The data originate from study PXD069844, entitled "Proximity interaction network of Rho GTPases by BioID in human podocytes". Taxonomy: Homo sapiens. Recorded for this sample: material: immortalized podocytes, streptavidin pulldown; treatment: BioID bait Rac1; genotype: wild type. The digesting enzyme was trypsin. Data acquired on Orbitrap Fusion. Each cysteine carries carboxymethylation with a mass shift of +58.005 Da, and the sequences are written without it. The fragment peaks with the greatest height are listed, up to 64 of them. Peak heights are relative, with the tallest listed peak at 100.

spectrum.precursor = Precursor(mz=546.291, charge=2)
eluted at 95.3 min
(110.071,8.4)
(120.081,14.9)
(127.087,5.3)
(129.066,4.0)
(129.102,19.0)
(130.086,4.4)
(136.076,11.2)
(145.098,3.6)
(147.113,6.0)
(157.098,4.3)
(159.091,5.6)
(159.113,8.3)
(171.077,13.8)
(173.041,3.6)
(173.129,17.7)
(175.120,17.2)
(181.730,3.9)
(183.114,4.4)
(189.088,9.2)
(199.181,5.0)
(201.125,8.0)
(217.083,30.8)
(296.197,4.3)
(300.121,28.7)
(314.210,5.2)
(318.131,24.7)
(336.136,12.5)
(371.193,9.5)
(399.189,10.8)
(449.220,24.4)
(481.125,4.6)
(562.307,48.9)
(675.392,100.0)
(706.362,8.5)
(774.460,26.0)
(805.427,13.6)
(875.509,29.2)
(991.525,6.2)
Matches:
* TDTVLILCR (99%)
PTMs: only the fixed ones | Molecular formula: C46H82N12O16S | Calculated monoisotopic mass: 1090.5692 Da | Share of listed intensity explained: 71% | Bond coverage: 7 of 8 | Protein match: Calcyclin-binding protein (CACYBP, Q9HB71) | Position in protein: 147-155 | Taxon: Homo sapiens | Precursor neutral mass: 1090.567 Da
Ions assigned: 675.392 = y5, 562.307 = y4, 217.083 = b2, 875.509 = y7, 300.121 = b3-H2O, 774.460 = y6, 318.131 = b3, 449.220 = y3, 173.129 = internal-TV-CO, 175.120 = y1, 336.136 = y2, 399.189 = b4-H2O, 189.088 = a2, 201.125 = internal-TV, 314.210 = internal-TVL, 183.114 = internal-TV-H2O, 296.197 = internal-TVL-H2O